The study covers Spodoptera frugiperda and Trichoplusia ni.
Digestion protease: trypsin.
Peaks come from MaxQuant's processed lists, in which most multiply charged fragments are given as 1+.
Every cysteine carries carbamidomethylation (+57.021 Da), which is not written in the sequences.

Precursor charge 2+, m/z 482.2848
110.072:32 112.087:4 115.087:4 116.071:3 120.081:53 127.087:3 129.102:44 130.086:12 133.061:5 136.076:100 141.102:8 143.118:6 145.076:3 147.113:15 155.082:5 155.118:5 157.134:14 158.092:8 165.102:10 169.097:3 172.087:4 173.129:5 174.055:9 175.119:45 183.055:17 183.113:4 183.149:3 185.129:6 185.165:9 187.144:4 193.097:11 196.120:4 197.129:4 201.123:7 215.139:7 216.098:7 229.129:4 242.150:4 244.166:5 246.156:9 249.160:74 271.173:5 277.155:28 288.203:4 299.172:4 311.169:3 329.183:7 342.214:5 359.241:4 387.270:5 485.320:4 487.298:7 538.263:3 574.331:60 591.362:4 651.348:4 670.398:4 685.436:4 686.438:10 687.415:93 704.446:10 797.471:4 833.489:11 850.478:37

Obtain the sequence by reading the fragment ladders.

At charge 2+, a precursor m/z of 482.2848 gives a neutral mass of 962.555 Da.

Reading the y ions from the C-terminus, with water plus a proton (19.018) as the start:
y1 175.119: +156.101 = R
y2 246.156: +71.037 = A
y3 359.241: +113.085 = L/I
y4 487.298: +128.057 = Q
y5 574.331: +87.033 = S
y6 687.415: +113.084 = L/I
y7 850.478: +163.063 = Y
From the end of the y ladder to the whole peptide (MH+): 113.08 = L/I

Spectrum assigned to IYISQLAR (calc. 962.555 Da). Telling L from I takes more than these masses.

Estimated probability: 99%
Assignments:
| m/z | ion |
|---|---|
| 112.087 | imm R-NH3 |
| 136.076 | imm Y |
| 157.134 | internal LA-CO |
| 158.092 | y1-NH3 |
| 173.129 | internal IS-CO |
| 175.119 | y1 |
| 183.113 | internal IS-H2O |
| 185.129 | internal LA |
| 201.123 | internal IS |
| 216.098 | internal SQ |
| 229.129 | y2-NH3 |
| 242.150 | internal QL |
| 246.156 | y2 |
| 249.160 | a2 |
| 277.155 | b2 |
| 311.169 | internal ISQ-H2O |
| 329.183 | internal ISQ |
| 342.214 | y3-NH3 |
| 359.241 | y3 |
| 487.298 | y4 |
| 574.331 | y5 |
| 687.415 | y6 |
| 850.478 | y7 |